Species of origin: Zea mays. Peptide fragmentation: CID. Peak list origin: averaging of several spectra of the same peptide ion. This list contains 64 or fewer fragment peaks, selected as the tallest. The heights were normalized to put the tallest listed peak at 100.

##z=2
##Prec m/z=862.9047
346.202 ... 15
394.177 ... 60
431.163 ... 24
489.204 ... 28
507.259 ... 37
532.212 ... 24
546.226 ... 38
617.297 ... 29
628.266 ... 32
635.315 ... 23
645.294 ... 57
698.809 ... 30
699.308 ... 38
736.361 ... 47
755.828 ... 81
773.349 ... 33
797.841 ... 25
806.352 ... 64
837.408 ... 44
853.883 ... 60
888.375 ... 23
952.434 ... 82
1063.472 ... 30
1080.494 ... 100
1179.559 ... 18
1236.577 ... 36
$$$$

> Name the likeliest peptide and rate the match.
ITNC(cam)GVQDTTQIHTH
Confidence: 0.99
Lower-ranked matches: none

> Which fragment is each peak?
  1080.49 y9+
  952.43 y8+
  755.83 y13++
  806.35 y14++
  394.18 y3+
  853.88 precursor-H2O++
  645.29 b6+
  736.36 y6+
  837.41 y7+
  699.31 y12++ M+1
  546.23 b5+
  507.26 y4+
  1236.58 y11+
  773.35 b7+
  628.27 b6-NH3+
  1063.47 y9-NH3+
  698.81 y12++
  617.30 a6+
  489.20 b4+
  797.84 y14-NH3++
  431.16 int. NC(cam)GV
  635.32 y5+
  888.38 b8+
  1179.56 y10+